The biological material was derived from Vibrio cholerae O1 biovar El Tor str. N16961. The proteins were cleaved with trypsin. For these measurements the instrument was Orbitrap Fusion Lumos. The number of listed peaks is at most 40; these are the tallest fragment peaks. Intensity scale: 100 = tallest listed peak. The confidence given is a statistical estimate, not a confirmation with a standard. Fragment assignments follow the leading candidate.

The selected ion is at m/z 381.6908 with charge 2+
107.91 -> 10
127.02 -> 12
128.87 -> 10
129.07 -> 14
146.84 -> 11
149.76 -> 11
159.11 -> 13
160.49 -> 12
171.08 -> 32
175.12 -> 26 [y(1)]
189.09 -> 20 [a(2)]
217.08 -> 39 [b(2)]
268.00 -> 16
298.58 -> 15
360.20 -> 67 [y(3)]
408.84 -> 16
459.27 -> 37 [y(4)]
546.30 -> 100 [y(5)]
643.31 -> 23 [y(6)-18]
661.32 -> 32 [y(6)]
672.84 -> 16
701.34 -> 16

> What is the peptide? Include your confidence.
TDSVANR - 0.99

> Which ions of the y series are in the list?
y1, y3, y4, y5 and y6.

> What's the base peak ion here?
m/z 546.30, ion y(5), the last 5 residues (SVANR), charge 1+.

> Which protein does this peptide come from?
Large ribosomal subunit protein bL17 (rplQ, Q9KP09), residues 57 to 63.